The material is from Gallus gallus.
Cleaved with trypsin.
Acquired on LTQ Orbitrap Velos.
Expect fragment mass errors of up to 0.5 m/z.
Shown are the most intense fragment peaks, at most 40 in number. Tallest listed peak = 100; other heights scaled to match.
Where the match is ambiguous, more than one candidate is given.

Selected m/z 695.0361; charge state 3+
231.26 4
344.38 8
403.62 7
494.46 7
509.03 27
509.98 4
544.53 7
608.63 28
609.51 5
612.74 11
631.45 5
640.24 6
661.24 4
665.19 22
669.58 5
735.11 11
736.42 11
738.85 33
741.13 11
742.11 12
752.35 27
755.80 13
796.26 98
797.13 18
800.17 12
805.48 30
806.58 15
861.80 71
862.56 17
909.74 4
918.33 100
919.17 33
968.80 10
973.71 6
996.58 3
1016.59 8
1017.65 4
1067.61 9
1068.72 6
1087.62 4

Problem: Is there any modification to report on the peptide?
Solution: No modifications to list.

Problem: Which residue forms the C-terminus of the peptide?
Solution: Lysine, written K.

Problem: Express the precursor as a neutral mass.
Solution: 2082.086 Da, found by subtracting 1.00728 from the m/z and multiplying the difference by 3.

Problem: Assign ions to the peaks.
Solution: y4 = 494.46, y7 = 805.48, y7^2 = 403.62, y9 = 1016.59, y9^2 = 509.03, y10 = 1087.62, y10^2 = 544.53, y11^2 = 608.63, y12^2 = 665.19, y13^2 = 738.85, y14^2 = 796.26, y15^2 = 861.80, y16^2 = 918.33, y16^3 = 612.74, y17^2 = 968.80, b8 = 996.58, b9 = 1067.61, b2-H2O = 231.26, b3-H2O = 344.38, y7 M+1 = 806.58, y9 M+1 = 1017.65, b9 M+1 = 1068.72

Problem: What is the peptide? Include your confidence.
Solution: FTLMDFLKAPNPVDFLSK (prob. 99%)